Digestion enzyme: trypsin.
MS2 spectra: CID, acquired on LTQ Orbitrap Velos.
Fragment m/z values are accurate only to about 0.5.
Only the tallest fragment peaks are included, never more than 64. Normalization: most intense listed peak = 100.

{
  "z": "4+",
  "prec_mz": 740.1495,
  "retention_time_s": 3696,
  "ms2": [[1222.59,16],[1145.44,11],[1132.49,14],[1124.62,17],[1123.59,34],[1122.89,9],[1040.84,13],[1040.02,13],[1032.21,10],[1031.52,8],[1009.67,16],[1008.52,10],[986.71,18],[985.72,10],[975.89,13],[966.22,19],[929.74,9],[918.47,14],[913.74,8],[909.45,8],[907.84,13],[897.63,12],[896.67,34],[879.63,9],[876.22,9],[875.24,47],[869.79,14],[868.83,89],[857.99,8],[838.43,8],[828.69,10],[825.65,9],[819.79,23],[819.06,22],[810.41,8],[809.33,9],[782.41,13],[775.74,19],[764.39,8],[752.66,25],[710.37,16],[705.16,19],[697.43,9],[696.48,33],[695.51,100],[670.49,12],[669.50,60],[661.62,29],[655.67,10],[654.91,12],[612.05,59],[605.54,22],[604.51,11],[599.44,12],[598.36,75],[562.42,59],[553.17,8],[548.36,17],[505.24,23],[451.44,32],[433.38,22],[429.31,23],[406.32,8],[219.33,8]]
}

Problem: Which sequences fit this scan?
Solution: [iTRAQ8plex]-QDM[Oxidation]PSEDVVSLQVSLINLAM[Oxidation]K[iTRAQ8plex] [very high, 99%]

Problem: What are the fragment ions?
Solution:
mz,ion
451.44,y1
598.36,y2
669.50,y3
896.67,y5
1009.67,y6
1122.89,y7
605.54,y8^2
775.74,y11^2
819.06,y12^2
868.83,y13^2
975.89,y15^2
1132.49,y18^2
433.38,b1
548.36,b2
695.51,b3
1008.52,b6
1123.59,b7
1222.59,b8
612.05,b8^2
705.16,b10^2
825.65,b12^2
875.24,b13^2
1145.44,b18^2
752.66,b11-H2O^2
966.22,b15-H2O^2
764.39,a4
879.63,y5-NH3 or b5
918.47,b14^2 or y14^2
599.44,y2+i
670.49,y3+i
696.48,b3+i
897.63,y5+i
1124.62,b7+i

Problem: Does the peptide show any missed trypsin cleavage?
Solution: Missed sites: 0.